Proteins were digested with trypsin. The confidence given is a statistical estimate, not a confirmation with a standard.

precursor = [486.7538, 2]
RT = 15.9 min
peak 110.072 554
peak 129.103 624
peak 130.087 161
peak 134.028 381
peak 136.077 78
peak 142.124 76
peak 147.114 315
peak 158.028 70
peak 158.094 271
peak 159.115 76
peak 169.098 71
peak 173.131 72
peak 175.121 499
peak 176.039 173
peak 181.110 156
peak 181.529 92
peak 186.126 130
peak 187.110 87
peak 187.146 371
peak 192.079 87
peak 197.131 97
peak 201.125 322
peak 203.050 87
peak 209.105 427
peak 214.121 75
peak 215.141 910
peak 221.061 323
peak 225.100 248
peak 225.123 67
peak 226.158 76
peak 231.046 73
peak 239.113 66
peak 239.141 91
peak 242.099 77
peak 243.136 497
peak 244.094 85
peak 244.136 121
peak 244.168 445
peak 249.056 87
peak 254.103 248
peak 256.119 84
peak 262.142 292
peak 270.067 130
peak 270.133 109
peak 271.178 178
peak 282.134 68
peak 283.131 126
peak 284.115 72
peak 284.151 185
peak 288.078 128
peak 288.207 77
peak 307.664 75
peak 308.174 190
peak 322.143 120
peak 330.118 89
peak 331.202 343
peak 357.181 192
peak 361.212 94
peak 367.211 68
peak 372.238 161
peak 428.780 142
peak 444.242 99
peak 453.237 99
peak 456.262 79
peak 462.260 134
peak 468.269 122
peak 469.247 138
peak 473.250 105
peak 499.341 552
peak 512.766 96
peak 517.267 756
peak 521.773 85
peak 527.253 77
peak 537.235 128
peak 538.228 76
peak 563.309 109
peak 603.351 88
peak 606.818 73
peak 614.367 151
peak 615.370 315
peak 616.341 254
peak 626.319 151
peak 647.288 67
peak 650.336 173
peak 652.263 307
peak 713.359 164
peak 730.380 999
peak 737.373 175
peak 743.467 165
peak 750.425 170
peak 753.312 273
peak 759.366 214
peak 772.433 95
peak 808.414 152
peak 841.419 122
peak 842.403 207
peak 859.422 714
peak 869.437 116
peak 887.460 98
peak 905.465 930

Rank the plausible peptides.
{"IENVGESPK": 0.99}

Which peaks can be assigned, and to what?
730.380 -> y7; 215.141 -> a2; 517.267 -> y5; 859.422 -> y8; 129.103 -> y1-H2O; 243.136 -> b2; 244.168 -> y2; 331.202 -> y3; 147.114 -> y1; 616.341 -> y6; 842.403 -> y8-NH3; 357.181 -> b3; 713.359 -> y7-NH3; 130.087 -> y1-NH3; 841.419 -> y8-H2O; 226.158 -> y2-H2O; 225.123 -> b2-H2O

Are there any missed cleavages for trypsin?
There are none.

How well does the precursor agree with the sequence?
By calculation the m/z is 486.7535, which means an error of +0.7 ppm.

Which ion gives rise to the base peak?
Ion y7 is the peak at m/z 730.380: the last 7 residues (NVGESPK), charge 1+.